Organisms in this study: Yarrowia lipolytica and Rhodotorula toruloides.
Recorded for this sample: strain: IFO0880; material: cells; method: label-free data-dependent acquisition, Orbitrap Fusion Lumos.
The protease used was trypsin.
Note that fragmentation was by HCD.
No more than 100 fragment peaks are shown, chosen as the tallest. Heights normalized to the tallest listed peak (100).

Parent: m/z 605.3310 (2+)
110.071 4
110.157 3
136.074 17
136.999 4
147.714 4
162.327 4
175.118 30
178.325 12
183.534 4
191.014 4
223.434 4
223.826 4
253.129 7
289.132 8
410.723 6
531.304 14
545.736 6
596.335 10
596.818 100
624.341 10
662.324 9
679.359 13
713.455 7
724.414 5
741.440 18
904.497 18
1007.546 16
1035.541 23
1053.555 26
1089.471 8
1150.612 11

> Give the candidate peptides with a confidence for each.
1. RAGFVPLYMR - very high

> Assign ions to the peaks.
{"136.074": "Y immonium", "175.118": "y1+", "289.132": "y2-NH3+", "531.304": "b5+", "596.818": "precursor-NH3++", "679.359": "y5+", "724.414": "b7-NH3+", "741.440": "b7+", "904.497": "b8+", "1007.546": "a9+", "1035.541": "b9+", "1053.555": "y9+"}